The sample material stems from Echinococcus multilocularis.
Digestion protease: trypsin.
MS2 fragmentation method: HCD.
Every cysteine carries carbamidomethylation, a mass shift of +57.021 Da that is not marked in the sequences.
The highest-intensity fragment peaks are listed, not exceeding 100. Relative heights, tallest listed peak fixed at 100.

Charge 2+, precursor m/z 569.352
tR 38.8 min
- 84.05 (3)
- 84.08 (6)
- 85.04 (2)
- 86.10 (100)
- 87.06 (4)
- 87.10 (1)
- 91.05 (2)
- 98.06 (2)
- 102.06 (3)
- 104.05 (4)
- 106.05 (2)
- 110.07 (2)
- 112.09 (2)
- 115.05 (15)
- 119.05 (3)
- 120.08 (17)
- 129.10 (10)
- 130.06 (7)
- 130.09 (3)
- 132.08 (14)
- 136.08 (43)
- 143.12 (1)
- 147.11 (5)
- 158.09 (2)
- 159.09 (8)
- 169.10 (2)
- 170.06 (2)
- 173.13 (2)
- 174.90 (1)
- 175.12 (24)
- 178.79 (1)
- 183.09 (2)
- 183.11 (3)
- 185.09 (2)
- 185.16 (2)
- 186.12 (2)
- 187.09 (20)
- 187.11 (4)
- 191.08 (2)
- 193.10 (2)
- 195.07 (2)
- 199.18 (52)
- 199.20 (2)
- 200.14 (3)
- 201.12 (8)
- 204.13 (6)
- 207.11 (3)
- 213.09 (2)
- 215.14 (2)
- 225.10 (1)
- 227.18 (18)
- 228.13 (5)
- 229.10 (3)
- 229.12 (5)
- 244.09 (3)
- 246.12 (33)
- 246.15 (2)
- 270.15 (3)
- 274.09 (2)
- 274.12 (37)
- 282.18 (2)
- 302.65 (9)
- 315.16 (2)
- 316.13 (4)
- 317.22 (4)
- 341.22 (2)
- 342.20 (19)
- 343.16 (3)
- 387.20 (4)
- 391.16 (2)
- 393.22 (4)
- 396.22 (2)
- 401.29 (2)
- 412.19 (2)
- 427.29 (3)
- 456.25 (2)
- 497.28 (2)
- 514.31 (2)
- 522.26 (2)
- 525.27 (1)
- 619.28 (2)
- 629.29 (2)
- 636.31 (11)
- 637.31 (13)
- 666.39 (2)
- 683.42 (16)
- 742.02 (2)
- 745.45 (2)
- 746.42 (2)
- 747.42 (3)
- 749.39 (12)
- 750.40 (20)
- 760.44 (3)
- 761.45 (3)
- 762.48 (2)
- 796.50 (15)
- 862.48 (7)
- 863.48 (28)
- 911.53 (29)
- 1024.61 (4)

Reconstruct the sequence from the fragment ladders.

Precursor record: m/z 569.352 | charge 2+ | neutral mass 1136.689 Da.

The y series goes from the C-terminus, and its starting value is water plus a proton (19.018):
y1 175.12: +156.10 = R
y3 401.29: +226.17 = tentatively L/I + L/I
y ion 683.42: +282.13 = a gap of unknown composition
y ion 796.50: +113.08 = L/I
y ion 911.53: +115.03 = D
y ion 1024.61: +113.08 = L/I
From the end of the y ladder to the whole peptide (MH+): 113.09 = L/I

For the b series, read from the N-terminus and start from a proton (1.007):
b2 227.18: +226.17 = tentatively L/I + L/I
b3 342.20: +115.02 = D
b ion 666.39: +324.19 = a gap of unknown composition

Joining the ladders at b 666.39 and y 683.42: 211.11 = a gap that could be N + P
Joining the ladders at b 666.39 and y 401.29: 71.02 = A

Putting the steps together: LLDL<gap 211.11>A<gap 226.17>R. This is not a full sequence. Mass does not tell L from I, so L stands for either.

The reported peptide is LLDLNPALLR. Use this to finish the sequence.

NP weighs 211.096, for the gap of 211.11.
LL weighs 226.168, for the gap of 226.17.
The whole peptide comes to 1136.692 Da, against 1136.689 measured.

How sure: near certain, 99%
Matched peaks:
mz,ion
175.12,y_1
401.29,y_3
683.42,y_6
796.50,y_7
911.53,y_8
1024.61,y_9
227.18,b_2
342.20,b_3
666.39,b_6
158.09,y_1-NH3
199.18,a_2
282.18,PAL internal
343.16,DLN internal
396.22,LNPA internal
456.25,LDLN internal
86.10,immonium L/I
87.06,immonium N
112.09,immonium R-NH3